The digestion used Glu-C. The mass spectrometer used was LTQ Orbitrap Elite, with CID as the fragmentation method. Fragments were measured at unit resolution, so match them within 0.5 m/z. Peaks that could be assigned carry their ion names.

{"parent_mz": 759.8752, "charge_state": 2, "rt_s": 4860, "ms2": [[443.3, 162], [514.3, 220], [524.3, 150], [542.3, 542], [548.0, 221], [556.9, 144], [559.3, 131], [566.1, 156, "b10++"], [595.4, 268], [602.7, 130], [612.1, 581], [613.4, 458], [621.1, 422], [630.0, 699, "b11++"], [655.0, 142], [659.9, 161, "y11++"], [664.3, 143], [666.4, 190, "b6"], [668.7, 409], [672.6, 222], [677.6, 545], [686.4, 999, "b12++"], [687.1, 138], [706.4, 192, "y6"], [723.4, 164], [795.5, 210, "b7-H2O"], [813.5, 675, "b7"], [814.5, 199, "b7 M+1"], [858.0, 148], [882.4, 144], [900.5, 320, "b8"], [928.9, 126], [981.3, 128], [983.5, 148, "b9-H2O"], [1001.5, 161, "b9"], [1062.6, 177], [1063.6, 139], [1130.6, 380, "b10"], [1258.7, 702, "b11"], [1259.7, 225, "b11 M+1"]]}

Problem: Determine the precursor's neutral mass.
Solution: Mass (neutral) 1517.736 Da, computed as (m/z − 1.00728) × 2.

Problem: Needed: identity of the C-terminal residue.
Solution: That is glutamate (E).

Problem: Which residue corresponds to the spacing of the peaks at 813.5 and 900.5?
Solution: A residue mass of 87.0, that of serine (S), matches the observed gap of 87.0.

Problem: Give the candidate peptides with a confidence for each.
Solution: SLLHNTFSTEQIE, very high, 99%

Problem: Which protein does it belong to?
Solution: Ornithine aminotransferase car2 (car2, Q9P7L5), residues 5 to 17.

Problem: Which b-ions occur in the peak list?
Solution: b6, b7, b8, b9, b10, b11 and b12.

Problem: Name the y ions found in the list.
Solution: y6 and y11.